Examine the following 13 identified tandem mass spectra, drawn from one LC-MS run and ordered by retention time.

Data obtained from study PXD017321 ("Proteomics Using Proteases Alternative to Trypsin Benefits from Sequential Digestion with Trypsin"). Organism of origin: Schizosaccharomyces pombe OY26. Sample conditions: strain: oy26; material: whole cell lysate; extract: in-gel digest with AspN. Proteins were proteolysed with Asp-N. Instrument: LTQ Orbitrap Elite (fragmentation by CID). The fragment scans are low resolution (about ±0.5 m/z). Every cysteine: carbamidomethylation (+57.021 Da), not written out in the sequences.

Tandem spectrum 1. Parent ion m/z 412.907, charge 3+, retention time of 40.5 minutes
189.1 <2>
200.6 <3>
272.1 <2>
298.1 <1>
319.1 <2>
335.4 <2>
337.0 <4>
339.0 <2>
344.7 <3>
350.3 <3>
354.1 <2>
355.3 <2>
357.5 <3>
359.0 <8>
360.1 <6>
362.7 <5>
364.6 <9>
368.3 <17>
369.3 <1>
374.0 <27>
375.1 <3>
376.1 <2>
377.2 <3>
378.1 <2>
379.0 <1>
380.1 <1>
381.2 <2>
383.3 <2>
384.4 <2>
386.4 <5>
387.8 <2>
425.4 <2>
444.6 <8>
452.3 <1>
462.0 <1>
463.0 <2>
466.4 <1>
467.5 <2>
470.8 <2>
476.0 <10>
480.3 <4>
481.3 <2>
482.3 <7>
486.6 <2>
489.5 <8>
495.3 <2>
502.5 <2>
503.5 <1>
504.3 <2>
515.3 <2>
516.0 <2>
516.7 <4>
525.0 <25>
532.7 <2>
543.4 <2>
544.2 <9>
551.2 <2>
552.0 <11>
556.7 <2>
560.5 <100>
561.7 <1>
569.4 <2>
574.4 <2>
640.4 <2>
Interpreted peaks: y2 +AV 189.1, b3 +DKH 381.2, b9^2+ 525.0, b10^2+ +A 560.5, b10^3+ 374.0
Top hit: DKHVKQLQAAV
ID confidence: 99%

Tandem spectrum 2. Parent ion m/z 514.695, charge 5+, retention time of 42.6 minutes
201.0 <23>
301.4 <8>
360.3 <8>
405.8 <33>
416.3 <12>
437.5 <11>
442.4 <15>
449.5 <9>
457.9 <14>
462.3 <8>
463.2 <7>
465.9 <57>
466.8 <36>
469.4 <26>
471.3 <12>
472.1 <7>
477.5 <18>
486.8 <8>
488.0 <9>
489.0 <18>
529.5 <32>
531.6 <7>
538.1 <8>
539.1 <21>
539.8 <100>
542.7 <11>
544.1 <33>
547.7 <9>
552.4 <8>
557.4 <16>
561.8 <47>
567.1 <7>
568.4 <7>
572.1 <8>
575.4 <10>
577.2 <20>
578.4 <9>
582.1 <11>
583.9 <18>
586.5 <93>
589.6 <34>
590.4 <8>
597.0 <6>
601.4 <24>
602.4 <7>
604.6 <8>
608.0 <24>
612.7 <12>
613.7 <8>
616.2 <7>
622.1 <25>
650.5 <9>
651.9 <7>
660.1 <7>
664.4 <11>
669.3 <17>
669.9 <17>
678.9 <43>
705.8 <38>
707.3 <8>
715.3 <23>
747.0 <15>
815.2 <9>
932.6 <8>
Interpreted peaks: y3 +KIR 416.3, y5 +GK 601.4, y5^2+ 301.4, y9^2+ 465.9, y11^2+ +HF 608.0, y11^3+ 405.8, y12^2+ +I 664.4, y13^2+ +T 715.3, y15^2+ +SI 815.2, y16^3+ +H 589.6, y19^3+ +HNP 705.8, b6 707.3, b13^2+ 747.0, b5-18 575.4, y8^2+ or y12-18^3+ 437.5, b8^2+ or y13-18^3+ 471.3, y15^3+ or y4 544.1, b11^2+ or y17^3+ 622.1, y5 13C 602.4
Top hit: DIVKHNPHSITIHFGGSKGKKIR
ID confidence: 99%

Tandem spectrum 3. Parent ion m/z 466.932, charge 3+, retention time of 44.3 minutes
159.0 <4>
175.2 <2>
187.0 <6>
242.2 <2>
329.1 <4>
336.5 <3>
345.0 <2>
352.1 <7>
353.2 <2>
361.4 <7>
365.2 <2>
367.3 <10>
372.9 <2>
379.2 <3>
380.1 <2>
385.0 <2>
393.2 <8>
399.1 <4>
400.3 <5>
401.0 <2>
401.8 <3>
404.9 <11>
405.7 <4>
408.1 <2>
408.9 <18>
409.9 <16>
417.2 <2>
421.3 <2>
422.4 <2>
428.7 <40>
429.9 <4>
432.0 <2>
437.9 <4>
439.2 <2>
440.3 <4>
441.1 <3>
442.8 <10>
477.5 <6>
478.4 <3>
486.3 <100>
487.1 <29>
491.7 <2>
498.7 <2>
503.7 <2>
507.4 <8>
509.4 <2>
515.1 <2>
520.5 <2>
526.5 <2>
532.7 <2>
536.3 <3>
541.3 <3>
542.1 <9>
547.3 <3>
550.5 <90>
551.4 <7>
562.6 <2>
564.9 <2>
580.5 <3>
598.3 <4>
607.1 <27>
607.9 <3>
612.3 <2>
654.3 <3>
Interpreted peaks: y8^2+ 442.8, y10^2+ +KS 550.5, y10^3+ 367.3, y11^2+ +L 607.1, y4 or y12^3+ 428.7, y9^2+ or b9^2+ 486.3
Top hit: DALKSVNSRVPGR
ID confidence: 99%

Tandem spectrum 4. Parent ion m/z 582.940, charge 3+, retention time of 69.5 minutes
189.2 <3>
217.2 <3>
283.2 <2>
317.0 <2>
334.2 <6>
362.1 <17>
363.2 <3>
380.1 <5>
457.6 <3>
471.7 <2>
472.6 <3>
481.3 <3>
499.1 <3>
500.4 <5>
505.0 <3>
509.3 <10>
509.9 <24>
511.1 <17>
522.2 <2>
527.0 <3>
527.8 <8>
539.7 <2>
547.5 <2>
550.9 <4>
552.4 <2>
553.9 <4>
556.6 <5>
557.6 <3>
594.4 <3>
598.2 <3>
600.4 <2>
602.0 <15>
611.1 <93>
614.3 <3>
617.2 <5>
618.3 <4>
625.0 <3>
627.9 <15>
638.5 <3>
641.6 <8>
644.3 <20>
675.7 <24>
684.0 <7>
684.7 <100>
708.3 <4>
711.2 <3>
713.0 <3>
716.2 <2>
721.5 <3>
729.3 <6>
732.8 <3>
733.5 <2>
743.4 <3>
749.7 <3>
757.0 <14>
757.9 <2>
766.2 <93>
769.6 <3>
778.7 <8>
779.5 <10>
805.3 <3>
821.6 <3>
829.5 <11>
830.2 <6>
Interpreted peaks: y6 617.2, y8 +GM 805.3, y10^2+ +GR 509.9, y12^2+ +AM 611.1, y13^2+ +F 684.7, y14^2+ +Y 766.2, b2 +DT 217.2, b3 +Y 380.1, b5 +FA 598.2, b6 +M 729.3, b14^2+ 778.7, b15^2+ +T 829.5, y12-18^2+ 602.0, y14-18^2+ 757.0, b3-18 362.1, y13-18^2+ or y13-17^2+ 675.7, b3-18 13C 363.2
Top hit: DTYFAMGRGMQRAATA
ID confidence: 99%

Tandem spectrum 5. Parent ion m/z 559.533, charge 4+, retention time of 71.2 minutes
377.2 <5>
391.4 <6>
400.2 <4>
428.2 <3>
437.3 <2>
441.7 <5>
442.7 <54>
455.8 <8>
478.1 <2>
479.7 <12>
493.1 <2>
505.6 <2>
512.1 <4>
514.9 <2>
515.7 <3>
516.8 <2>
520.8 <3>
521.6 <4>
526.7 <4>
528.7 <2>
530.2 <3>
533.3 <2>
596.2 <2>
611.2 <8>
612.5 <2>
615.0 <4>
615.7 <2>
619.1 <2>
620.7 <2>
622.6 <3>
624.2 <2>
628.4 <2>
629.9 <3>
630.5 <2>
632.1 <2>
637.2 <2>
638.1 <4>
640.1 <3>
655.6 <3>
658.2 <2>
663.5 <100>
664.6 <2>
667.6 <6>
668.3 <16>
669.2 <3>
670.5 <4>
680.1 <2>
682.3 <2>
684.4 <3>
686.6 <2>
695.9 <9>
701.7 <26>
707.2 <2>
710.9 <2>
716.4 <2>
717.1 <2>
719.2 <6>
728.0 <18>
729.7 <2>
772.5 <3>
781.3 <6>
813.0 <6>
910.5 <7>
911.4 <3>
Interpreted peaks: y11^2+ 663.5, y11^3+ 442.7, y12^2+ +E 728.0, b4 512.1, b5 +V 611.2, b6 +G 668.3, b7 +I 781.3, y12-18^3+ 479.7, y18-18^3+ or y18-17^3+ 701.7, b6 13C 669.2
Top hit: DHCVVGIEPNYEGIARHLR
ID confidence: 90%

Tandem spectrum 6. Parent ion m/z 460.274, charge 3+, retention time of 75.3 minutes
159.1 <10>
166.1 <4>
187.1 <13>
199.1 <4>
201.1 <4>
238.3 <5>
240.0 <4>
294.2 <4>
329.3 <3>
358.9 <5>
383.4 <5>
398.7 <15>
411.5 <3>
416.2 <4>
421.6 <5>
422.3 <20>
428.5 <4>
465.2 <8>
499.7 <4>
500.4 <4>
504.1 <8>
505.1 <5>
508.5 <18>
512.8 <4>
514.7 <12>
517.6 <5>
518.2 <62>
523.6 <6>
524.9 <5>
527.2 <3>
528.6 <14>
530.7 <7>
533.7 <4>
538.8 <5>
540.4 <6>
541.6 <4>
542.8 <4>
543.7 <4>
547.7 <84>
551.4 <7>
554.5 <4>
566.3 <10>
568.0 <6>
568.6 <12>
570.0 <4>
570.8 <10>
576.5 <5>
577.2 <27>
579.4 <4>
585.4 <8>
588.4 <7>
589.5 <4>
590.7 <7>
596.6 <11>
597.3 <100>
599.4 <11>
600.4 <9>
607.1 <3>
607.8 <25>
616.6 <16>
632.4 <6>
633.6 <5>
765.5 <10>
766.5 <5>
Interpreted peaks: y1 +F 166.1, y2 +K 294.2, y4 +FV 540.4, y6 +PK 765.5, y6^2+ 383.4, y8^2+ +KL 504.1, y9^2+ +S 547.7, y10^2+ +V 597.3, b2 +DA 187.1, b11^2+ 607.8, a2 159.1, y6 13C 766.5
Top hit: DAVSKLPKFVKF
ID confidence: 99%

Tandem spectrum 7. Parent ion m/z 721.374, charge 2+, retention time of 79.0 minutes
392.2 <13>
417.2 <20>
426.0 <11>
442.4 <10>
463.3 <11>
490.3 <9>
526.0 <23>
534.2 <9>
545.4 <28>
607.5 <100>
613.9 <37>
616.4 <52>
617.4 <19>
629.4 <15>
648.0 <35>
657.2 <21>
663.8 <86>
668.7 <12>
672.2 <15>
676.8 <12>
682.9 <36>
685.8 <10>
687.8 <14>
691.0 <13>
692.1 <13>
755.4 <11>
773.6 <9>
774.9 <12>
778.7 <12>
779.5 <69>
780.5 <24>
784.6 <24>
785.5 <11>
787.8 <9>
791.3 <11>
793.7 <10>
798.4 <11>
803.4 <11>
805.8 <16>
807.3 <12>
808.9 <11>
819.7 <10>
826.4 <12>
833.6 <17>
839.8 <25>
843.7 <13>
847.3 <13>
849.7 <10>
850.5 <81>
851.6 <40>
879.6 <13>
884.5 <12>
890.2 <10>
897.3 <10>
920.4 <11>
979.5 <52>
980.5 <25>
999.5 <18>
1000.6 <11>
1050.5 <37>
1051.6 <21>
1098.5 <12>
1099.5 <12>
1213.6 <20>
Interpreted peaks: y3 +IRE 417.2, y4 +K 545.4, y5 +A 616.4, y6 +Y 779.5, y7 +A 850.5, y7^2+ 426.0, y8 +E 979.5, y8^2+ 490.3, y9 +A 1050.5, y9^2+ 526.0, y10 +Y 1213.6, y10^2+ 607.5, y11^2+ +I 663.8, b3 +DIY 392.2, b4 +A 463.3, b7 +EAY 826.4, b11^2+ 648.0, y5 13C 617.4, y6 13C 780.5, y7 13C 851.6, y8 13C 980.5, y9 13C 1051.6
Top hit: DIYAEAYAKIRE
ID confidence: 90%

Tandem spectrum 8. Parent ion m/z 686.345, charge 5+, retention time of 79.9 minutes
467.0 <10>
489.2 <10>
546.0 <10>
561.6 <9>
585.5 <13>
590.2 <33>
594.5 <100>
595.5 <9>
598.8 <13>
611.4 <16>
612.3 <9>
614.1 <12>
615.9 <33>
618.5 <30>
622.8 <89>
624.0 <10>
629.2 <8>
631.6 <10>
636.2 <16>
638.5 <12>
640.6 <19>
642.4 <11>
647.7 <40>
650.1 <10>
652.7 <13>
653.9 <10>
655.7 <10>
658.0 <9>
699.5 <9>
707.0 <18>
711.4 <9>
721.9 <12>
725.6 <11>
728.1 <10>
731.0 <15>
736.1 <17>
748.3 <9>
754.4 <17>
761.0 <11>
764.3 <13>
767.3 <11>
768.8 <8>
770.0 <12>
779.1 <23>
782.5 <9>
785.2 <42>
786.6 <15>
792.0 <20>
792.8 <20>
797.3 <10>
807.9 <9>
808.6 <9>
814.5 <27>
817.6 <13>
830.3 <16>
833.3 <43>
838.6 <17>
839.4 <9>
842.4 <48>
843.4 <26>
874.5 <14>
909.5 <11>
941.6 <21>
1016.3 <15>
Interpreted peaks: y7 785.2, y8 +G 842.4, y9 +V 941.6, y16^2+ 874.5, y19^2+ +PSV 1016.3, b13^2+ 699.5, b18^3+ 622.8, y8 13C 843.4
Top hit: DKAKESCLGSFSSPSVNARTHNLVGTFKFVSG
ID confidence: 90%

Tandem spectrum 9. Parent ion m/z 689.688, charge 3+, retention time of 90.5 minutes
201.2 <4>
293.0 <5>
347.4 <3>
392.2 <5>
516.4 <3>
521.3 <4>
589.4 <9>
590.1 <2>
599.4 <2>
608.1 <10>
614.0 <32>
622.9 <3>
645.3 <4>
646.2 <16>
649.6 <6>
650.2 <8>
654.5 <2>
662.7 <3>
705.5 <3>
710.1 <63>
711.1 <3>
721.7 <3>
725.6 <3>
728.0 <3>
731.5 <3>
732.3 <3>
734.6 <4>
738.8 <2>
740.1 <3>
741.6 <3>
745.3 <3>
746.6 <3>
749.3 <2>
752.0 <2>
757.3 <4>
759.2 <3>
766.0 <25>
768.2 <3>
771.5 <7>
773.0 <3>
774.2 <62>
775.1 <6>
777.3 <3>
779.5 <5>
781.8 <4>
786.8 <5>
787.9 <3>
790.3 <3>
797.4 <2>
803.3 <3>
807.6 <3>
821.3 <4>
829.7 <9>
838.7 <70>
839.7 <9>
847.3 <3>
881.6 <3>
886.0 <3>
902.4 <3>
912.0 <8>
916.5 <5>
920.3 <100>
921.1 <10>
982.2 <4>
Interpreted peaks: y6 731.5, y8 +GQ 916.5, y10^2+ +FN 589.4, y11^2+ +L 646.2, y13^2+ +GA 710.1, y14^2+ +Q 774.2, y15^2+ +E 838.7, y16^2+ +Y 920.3, y16^3+ 614.0, b3 +DLY 392.2, b4 +E 521.3, b7 +QGA 777.3, y15-18^2+ 829.7, a2 201.2, y16-17^3+ or y16-18^3+ 608.1
Top hit: DLYEQGALFNGQDVTKIR
ID confidence: 90%

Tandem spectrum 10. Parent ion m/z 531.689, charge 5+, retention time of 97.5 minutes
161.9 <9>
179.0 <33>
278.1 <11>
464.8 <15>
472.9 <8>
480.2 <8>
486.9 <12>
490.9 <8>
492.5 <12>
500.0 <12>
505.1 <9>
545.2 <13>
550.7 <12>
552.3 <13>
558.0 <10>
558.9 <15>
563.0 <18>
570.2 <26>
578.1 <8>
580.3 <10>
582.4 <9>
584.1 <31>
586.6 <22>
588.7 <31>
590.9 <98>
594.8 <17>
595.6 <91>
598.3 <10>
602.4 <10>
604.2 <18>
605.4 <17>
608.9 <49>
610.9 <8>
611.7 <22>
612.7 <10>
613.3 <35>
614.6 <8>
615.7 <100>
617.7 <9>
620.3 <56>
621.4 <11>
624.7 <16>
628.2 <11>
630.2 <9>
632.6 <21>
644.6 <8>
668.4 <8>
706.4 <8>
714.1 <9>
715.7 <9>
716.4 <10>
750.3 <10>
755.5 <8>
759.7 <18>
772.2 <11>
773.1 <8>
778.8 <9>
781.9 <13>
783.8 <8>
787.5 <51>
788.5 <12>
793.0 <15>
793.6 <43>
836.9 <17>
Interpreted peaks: y1 +C 179.0, y2 +V 278.1, b5 545.2, b7 +NK 787.5, b11^2+ 615.7, b14^2+ +ALE 772.2, b16^3+ +EL 595.6, y8^2+ or y4 492.5, b7 13C 788.5
Top hit: [Acetyl]-SAKSENKQSVKALEELLKHLTVC
ID confidence: 98%

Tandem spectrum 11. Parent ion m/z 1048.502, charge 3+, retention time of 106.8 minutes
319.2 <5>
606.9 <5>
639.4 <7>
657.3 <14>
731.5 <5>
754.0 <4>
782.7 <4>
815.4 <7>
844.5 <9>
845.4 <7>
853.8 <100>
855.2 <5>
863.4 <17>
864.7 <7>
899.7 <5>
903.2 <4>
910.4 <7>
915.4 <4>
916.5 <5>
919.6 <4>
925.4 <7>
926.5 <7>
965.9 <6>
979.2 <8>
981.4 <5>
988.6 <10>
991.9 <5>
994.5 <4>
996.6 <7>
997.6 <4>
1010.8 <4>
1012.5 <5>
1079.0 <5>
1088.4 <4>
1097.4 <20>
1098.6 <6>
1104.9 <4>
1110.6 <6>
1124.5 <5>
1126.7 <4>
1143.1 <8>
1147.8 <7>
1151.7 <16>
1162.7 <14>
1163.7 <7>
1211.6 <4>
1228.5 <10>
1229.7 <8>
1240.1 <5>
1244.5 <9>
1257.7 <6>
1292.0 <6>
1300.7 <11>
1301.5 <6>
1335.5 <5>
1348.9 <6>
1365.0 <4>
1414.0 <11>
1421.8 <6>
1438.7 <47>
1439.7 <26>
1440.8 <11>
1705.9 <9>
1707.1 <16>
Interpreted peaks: y2 +HY 319.2, y7 925.4, y8 +A 996.6, y9 +T 1097.4, y10 +M 1228.5, y12 +PL 1438.7, y15^2+ +ATD 863.4, y22^2+ 1244.5, y23^2+ +L 1300.7, y24^2+ +K 1365.0, b6 657.3, b16 1705.9, b16^2+ 853.8, b27^3+ 988.6, b16-18^2+ 844.5, y8 13C 997.6, y9 13C 1098.6, y10 13C 1229.7, y12 13C 1439.7
Top hit: [Acetyl]-ASSQKLWGGRFTGATDPLMTAYNESIHY
ID confidence: 90%

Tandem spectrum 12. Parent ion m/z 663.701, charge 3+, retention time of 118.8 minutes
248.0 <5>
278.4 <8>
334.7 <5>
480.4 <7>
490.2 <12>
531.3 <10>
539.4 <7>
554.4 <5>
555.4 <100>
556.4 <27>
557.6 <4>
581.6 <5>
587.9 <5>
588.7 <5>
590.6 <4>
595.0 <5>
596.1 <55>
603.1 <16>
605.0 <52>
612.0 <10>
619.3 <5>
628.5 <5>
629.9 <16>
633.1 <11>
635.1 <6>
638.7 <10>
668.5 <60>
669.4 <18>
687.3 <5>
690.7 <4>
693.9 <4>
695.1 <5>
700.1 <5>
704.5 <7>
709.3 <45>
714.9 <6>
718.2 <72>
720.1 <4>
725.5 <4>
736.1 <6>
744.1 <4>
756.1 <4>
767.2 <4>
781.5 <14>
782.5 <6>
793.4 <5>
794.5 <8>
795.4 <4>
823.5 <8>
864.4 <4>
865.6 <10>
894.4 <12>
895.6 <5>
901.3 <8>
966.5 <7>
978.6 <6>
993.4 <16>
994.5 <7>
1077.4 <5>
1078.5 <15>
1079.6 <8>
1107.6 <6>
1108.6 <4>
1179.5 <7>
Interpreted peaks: y5 555.4, y6 +I 668.5, y6^2+ 334.7, y7 +I 781.5, b5 619.3, b8 +FGA 894.4, b9 +V 993.4, b10 +N 1107.6, b10^2+ 554.4, b11^2+ +T 605.0, b13^2+ +II 718.2, b17^3+ 638.7, y8-17 865.6, y9-18 978.6, b11-18^2+ 596.1, y9-17^2+ or y9-18^2+ 490.2, b13-17^2+ or b13-18^2+ 709.3, y5 13C 556.4, y6 13C 669.4, y7 13C 782.5, b9 13C 994.5, b10 13C 1108.6
Top hit: DEARFFGAVNTIIPIRIG
ID confidence: 99%

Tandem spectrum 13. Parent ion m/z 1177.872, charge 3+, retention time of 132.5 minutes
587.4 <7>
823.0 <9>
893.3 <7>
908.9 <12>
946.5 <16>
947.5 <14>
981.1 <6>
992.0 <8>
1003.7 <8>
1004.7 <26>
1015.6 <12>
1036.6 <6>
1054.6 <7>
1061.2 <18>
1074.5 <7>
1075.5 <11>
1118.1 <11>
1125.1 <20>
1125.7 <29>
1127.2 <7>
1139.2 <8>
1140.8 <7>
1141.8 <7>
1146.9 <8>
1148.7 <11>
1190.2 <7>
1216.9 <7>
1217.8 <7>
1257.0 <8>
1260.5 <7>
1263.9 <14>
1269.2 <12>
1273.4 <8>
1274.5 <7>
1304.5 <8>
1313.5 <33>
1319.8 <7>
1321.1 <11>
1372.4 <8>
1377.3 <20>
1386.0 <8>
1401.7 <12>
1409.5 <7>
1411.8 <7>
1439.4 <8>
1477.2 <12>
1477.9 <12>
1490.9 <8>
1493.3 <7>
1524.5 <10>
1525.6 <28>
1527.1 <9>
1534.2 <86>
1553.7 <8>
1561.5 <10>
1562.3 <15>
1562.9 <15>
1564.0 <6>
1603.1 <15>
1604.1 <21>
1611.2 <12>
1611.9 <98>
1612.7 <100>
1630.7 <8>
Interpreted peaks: y12 1411.8, y13 +N 1525.6, b7 946.5, b10 +PET 1273.4, b12 +GA 1401.7, b18^2+ 1061.2, b19^2+ +Q 1125.1, b28^2+ 1611.2, b11-17 1313.5, b26-18^2+ 1524.5, b10 13C 1274.5
Top hit: DQEHLCYPETGAIESYLNQEFVQEALGVEY
ID confidence: 90%